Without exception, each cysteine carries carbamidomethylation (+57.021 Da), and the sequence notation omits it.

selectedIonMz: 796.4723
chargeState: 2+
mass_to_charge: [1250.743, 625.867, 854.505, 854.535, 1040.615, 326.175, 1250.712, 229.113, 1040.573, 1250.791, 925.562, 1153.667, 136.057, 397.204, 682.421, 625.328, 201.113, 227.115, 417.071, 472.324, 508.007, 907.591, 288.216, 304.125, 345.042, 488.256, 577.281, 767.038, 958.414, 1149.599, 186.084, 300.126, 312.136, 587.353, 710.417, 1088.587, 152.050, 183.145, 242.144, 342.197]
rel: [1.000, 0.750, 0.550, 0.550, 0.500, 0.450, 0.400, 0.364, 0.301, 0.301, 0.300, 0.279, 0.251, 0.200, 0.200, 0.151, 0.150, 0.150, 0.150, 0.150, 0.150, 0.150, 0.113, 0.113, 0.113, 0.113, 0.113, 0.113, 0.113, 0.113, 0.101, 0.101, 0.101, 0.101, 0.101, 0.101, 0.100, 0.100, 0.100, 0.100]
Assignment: VEIPIDAPGIDALLR
Probability: 99%
Mods: none | Theoretical neutral mass: 1590.8981 Da | Intensity explained: 33% | Cleavages seen: 7 of 14 | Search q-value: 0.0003 | Source protein: Uncharacterized N-acetyltransferase YhbS (yhbS, P63419) | Organism: Escherichia coli | Measured neutral mass: 1590.930 Da | Residues the ladder does not order: V1-I3, P8-I10, A12-R15
Ion assignments: 472.324 is y4 | 587.353 is y5 | 854.505 is y8 | 925.562 is y9 | 1040.573 is y10 | 1153.667 is y11 | 1250.712 is y12 | 625.867 is y12^2 | 342.197 is b3 | 682.421 is y6-18

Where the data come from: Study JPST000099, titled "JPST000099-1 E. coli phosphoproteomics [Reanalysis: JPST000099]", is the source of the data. Sample organism: Escherichia coli. Sample conditions: extract: phosphopeptide enrichment. Protease: trypsin. The mass spectrometer was TripleTOF 5600.